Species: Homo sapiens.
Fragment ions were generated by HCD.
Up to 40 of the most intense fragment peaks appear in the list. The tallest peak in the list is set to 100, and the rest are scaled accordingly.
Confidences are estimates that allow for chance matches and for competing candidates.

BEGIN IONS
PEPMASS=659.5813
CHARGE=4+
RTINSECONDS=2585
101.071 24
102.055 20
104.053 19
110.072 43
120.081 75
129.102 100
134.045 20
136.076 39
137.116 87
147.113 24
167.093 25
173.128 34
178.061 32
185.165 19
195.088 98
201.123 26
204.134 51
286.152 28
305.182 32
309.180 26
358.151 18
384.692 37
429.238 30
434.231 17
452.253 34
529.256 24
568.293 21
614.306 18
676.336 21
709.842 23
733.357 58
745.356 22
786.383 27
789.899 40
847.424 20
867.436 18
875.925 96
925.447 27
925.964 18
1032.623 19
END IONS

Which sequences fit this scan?
1. GHYKQATVGDINTERPGMLDFTGK, probability 0.99

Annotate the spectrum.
[(101.071, "imm Q"), (102.055, "imm E"), (104.053, "imm M"), (110.072, "imm H"), (120.081, "imm F"), (129.102, "y1-H2O"), (136.076, "imm Y"), (147.113, "y1"), (167.093, "a2"), (173.128, "int TV-CO"), (195.088, "b2"), (201.123, "int TV"), (204.134, "y2"), (286.152, "int ER"), (305.182, "y3"), (358.151, "b3"), (384.692, "b7-H2O 2+"), (434.231, "b8-H2O 2+"), (452.253, "y4"), (529.256, "b10 2+"), (614.306, "b5"), (676.336, "y12 2+"), (733.357, "y13 2+"), (786.383, "b7"), (789.899, "y14 2+"), (847.424, "y15 2+"), (867.436, "b8-H2O"), (875.925, "y16 2+"), (925.447, "y17 2+")]

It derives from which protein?
Acyl-CoA-binding protein (DBI, P07108), residues 30 to 53.